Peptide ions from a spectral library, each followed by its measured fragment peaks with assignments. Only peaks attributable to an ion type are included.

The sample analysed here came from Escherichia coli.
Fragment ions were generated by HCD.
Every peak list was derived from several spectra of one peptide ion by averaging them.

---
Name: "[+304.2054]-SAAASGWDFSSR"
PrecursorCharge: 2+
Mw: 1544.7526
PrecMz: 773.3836
mass_to_charge: [158.093, 159.092, 175.120, 245.125, 262.151, 305.211, 349.184, 359.133, 392.244, 445.268, 446.165, 463.281, 496.254, 534.320, 605.356, 731.398, 764.380, 854.377, 941.415, 1012.447, 1050.515, 1083.485, 1084.474, 1154.525]
intensity: [0.16, 0.17, 0.63, 0.10, 0.09, 0.33, 0.07, 0.05, 0.37, 0.08, 0.06, 0.19, 1.00, 0.25, 0.15, 0.03, 0.08, 0.09, 0.14, 0.19, 0.21, 0.18, 0.13, 0.23]
ann: ["y1-17", "W immonium", "y1", "y2-17", "y2", "tag ion", "y3", "internal GWD", "b1", "b2-18", "internal SGWD", "b2", "y4", "b3", "b4", "b6-18", "precursor-18(2+)", "y7", "y8", "y9", "b8", "y10", "y10 isotope", "y11"]
Certainty: firm

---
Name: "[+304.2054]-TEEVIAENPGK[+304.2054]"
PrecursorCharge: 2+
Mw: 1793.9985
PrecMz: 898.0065
mass_to_charge: [259.093, 305.210, 406.259, 451.318, 508.337, 517.296, 535.305, 605.393, 636.351, 646.337, 664.344, 719.438, 735.414, 763.414, 848.490, 858.481, 876.501, 888.999, 919.515, 947.536, 1032.598, 1076.587, 1077.577, 1190.629]
intensity: [0.04, 0.38, 0.27, 0.44, 0.09, 0.06, 0.25, 1.00, 0.08, 0.06, 0.82, 0.27, 0.14, 0.84, 0.20, 0.06, 0.56, 0.10, 0.27, 0.29, 0.22, 0.24, 0.10, 0.34]
ann: ["internal EE", "tag ion", "b1", "y1", "y2", "b2-18", "b2", "y3", "a3", "b3-18", "b3", "y4", "a4", "b4", "y5", "b5-18", "b5", "precursor-18(2+)", "y6", "b6", "y7", "b7", "b7 isotope", "b8"]
Certainty: firm